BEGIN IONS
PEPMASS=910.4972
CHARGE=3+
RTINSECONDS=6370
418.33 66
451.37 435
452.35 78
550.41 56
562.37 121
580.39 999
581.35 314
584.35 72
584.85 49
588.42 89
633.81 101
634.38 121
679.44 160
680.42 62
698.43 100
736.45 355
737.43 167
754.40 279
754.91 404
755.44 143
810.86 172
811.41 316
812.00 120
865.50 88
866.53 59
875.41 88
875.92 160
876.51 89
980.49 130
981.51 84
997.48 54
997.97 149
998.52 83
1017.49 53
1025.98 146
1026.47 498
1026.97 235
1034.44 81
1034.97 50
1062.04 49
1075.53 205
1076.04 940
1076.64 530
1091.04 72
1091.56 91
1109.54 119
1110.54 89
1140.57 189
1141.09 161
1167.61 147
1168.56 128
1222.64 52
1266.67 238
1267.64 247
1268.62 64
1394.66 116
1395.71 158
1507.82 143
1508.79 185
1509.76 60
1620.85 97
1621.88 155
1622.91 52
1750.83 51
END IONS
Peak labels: 451.37 is y1 +K(tmtpro); 580.39 is y2 +E; 679.44 is y3 +V; 736.45 is y4 +G; 865.50 is y5 +E; 980.49 is y6 +D; 1109.54 is y7 +E; 1222.64 is y8 +L; 418.33 is b1 +(tmtpro)-L; 588.42 is b3 +GI; 1167.61 is b8; 584.35 is b8^2+; 1266.67 is b9 +V; 633.81 is b9^2+; 1394.66 is b10 +Q; 1507.82 is b11 +L; 754.91 is b11^2+; 1620.85 is b12 +L; 811.41 is b12^2+; 875.92 is b13^2+ +E; 997.97 is b15^2+ +DE; 1026.47 is b16^2+ +G; 1076.04 is b17^2+ +V; 1140.57 is b18^2+ +E; 562.37 is y2-18; 1091.56 is y7-18; 452.35 is y1 isotope; 581.35 is y2 isotope; 680.42 is y3 isotope; 737.43 is y4 isotope; 981.51 is y6 isotope; 1110.54 is y7 isotope; 1168.56 is b8 isotope
Best match: (tmtpro)-LGISYDDVVQLLEDEGVEK(tmtpro)
Assignment confidence: secure, 99%
Intensity explained: 64%
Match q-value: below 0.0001
Source protein: Transaldolase (tal, A0A291Q5R4)
Residues: 330-348
Protein's organism: Streptomyces formicae

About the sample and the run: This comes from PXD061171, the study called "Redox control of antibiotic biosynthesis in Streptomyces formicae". The sample under study is from Streptomyces formicae. Protease for the digest: trypsin. Spectra were acquired by CID fragmentation; the instrument was Orbitrap Eclipse. Expect fragment mass errors of up to 0.5 m/z.